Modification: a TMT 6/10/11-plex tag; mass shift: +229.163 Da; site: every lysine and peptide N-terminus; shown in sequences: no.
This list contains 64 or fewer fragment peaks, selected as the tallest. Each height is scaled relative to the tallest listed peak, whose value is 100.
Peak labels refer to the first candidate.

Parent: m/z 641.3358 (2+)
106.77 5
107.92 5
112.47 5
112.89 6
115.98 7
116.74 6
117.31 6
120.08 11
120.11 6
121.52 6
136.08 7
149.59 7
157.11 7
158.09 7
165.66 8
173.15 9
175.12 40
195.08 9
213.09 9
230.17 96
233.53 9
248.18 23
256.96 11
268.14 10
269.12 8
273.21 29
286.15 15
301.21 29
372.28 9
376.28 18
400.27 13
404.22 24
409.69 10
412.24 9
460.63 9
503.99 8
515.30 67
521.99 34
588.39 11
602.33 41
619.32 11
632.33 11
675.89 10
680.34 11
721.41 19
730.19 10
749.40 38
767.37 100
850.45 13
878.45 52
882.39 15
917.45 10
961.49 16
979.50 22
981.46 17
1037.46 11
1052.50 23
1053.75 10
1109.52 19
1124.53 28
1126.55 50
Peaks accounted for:
175.12	y1
404.22	y3
680.34	y5
767.37	y6
882.39	y7
981.46	y8
301.21	b1
400.27	b2
515.30	b3
602.33	b4
749.40	b5
878.45	b6
979.50	b7
157.11	y1-H2O
158.09	y1-NH3
286.15	y2-NH3
961.49	b7-H2O
273.21	a1
372.28	a2
721.41	a5
850.45	a6
632.33	parent-H2O^2
120.08	immonium F
230.17	tag ion
Ranked matches:
* AVDSFETQR [secure, 99%]
Molecular formula: C52[13C]4H89N14[15N]O19 | Theoretical neutral mass: 1280.6564 Da | Backbone bonds with an ion: 8 of 8 | Observed mass: 1280.657 Da | Residues the ladder does not order: none

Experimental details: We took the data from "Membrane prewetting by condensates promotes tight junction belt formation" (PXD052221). Sampled organism(s): Canis lupus familiaris. Recorded for this sample: strain: MDCK-II. The digest was prepared with trypsin. The measurements were made on Orbitrap Fusion Lumos.